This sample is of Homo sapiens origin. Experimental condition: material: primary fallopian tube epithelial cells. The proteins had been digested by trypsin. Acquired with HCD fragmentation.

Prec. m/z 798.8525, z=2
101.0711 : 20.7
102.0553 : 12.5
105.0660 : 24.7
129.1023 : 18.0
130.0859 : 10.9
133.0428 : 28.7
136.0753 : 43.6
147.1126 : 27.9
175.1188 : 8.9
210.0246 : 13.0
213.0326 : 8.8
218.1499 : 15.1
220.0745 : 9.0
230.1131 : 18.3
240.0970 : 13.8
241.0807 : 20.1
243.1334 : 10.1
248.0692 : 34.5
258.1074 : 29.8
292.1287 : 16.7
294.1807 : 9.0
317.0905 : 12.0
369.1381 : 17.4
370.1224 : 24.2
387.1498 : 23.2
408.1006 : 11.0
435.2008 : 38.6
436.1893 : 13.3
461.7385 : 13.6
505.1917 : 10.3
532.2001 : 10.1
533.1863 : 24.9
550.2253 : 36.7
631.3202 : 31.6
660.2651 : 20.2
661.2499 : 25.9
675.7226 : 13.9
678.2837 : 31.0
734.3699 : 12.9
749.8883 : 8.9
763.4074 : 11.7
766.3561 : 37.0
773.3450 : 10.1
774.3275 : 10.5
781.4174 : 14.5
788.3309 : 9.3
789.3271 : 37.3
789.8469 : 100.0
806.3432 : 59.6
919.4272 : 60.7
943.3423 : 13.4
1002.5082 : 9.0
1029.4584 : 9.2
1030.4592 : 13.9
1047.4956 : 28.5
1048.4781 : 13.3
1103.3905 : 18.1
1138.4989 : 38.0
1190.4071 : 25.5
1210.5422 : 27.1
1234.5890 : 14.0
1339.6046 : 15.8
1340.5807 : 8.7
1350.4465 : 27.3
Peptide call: QEEYQIQQNC(+57.02)EK
Confidence: 99%
Alternative assignments: nothing close
Mods: carbamidomethylation on C10 | Molecular formula: C65H101N19O26S | Matched intensity: 63% | Backbone bonds with an ion: 8 of 11 | Protein's organism: Homo sapiens
Annotated peaks: y1 = 147.1126, y3 = 436.1893, y6 = 806.3432, y8 = 1047.4956, y9 = 1210.5422, y10 = 1339.6046, b2 = 258.1074, b3 = 387.1498, b4 = 550.2253, b5 = 678.2837, b7 = 919.4272, y1-H2O = 129.1023, y1-NH3 = 130.0859, y6-H2O = 788.3309, y6-NH3 = 789.3271, b2-H2O = 240.0970, b2-NH3 = 241.0807, b3-H2O = 369.1381, b3-NH3 = 370.1224, b4-H2O = 532.2001, b4-NH3 = 533.1863, b5-H2O = 660.2651, b5-NH3 = 661.2499, b6-H2O = 773.3450, b6-NH3 = 774.3275, b8-H2O = 1029.4584, b8-NH3 = 1030.4592, a1 = 101.0711, a2 = 230.1131, precursor-H2O^2 = 789.8469, internal YQ = 292.1287, imm. E = 102.0553, imm. C(cam) = 133.0428, imm. Y = 136.0753